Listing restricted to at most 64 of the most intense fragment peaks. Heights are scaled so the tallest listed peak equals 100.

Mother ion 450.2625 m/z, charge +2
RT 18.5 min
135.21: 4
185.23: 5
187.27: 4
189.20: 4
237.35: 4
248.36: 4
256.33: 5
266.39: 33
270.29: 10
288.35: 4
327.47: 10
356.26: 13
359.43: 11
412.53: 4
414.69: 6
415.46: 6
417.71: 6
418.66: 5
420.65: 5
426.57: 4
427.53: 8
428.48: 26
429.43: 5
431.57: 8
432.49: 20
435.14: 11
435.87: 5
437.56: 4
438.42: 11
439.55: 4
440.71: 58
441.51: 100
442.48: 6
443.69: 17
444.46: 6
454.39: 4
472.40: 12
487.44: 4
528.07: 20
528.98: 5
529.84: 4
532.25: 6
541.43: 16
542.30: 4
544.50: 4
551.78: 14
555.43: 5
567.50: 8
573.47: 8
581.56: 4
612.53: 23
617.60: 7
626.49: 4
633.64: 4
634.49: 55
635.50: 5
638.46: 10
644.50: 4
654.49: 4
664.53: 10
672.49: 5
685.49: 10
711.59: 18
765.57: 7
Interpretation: STVALTAAR(+10.01)
Reliability: 0.99
Not ruled out: -
Chemical formula: C31[13C]6H68N8[15N]4O13; Calculated mass: 898.5111 Da; Error: -0.8 ppm; Intensity explained: 41%; Backbone bonds with an ion: 7 of 8; Taxon: Homo sapiens; Measured neutral mass: 898.510 Da; Order taken from the database: S1-T2
Fragment matches: 441.51 p-H2O++ | 428.48 y4+ | 612.53 y6+ | 711.59 y7+ | 541.43 y5+ | 356.26 y7++ | 472.40 b5+ | 359.43 b4+ | 327.47 y3+ | 270.29 b3-H2O+ | 573.47 b6+ | 555.43 b6-H2O+ | 429.43 y4+ 13C | 256.33 y2+ | 185.23 y1+ | 542.30 y5+ 13C | 644.50 b7+ | 454.39 b5-H2O+ | 189.20 b2+ | 288.35 b3+ | 626.49 b7-H2O+

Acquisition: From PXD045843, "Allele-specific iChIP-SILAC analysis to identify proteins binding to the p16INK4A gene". The sample under study is from Homo sapiens. Conditions of this sample: strain: HCT116; material: cells; treatment: anti-FLAG immunoprecipitation (iChIP of p16INK4A locus). Proteins were cut into peptides with trypsin. Spectra from LTQ Orbitrap Velos, fragmentation method CID. Low-resolution MS/MS; allow 0.5 m/z on fragment masses.